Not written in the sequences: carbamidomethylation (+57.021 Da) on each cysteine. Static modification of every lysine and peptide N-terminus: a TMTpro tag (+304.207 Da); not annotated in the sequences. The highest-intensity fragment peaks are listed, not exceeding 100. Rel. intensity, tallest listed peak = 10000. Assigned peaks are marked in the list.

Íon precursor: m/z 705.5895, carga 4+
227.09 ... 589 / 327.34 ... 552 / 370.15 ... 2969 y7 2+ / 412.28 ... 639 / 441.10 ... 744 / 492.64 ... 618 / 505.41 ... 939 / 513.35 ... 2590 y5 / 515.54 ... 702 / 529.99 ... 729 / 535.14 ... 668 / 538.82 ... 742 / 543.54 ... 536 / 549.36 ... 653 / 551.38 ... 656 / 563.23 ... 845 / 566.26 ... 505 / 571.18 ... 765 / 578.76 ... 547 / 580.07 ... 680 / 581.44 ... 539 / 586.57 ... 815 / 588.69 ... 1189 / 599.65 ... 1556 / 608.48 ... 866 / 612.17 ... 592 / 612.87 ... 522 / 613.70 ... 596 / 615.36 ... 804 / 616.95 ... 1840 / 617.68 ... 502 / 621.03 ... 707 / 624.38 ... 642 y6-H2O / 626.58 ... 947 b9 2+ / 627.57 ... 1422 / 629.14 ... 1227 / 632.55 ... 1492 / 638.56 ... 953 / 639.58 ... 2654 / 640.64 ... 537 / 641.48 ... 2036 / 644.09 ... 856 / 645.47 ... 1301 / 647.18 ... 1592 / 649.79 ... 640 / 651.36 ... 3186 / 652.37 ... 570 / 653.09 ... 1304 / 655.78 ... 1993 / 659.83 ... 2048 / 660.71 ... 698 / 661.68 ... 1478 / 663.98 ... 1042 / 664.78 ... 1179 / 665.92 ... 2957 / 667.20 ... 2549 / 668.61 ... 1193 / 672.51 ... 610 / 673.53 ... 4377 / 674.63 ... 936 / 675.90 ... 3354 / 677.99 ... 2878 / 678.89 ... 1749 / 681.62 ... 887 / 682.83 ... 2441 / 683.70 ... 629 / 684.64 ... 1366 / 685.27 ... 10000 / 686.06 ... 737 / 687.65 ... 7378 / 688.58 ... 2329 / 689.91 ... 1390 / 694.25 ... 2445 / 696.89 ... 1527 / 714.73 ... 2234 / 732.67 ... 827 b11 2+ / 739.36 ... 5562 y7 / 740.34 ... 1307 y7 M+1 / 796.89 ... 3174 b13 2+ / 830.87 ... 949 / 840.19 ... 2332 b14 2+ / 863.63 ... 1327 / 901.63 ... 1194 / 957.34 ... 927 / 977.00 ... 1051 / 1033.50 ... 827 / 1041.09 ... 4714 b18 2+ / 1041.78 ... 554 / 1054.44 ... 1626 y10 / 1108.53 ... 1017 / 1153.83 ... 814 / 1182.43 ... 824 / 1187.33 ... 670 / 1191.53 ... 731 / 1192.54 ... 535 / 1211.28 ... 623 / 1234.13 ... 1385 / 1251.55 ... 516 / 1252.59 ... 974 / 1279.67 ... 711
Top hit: REEGPPPPSPDGASSDAEPEPPSGR
Reliability: probable
Calculated monoisotopic mass: 2818.3330 Da | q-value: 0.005 | Organism: Homo sapiens | Precursor neutral mass: 2818.329 Da

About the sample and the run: Organism of origin: Homo sapiens. The sample: strain: HEK293T; material: cell lysate, soluble fraction after heating; treatment: thermal gradient 42-62 °C (PISA); fraction: 2. The proteins had been digested by trypsin. Acquired on Orbitrap Eclipse with CID. Expect fragment mass errors of up to 0.5 m/z.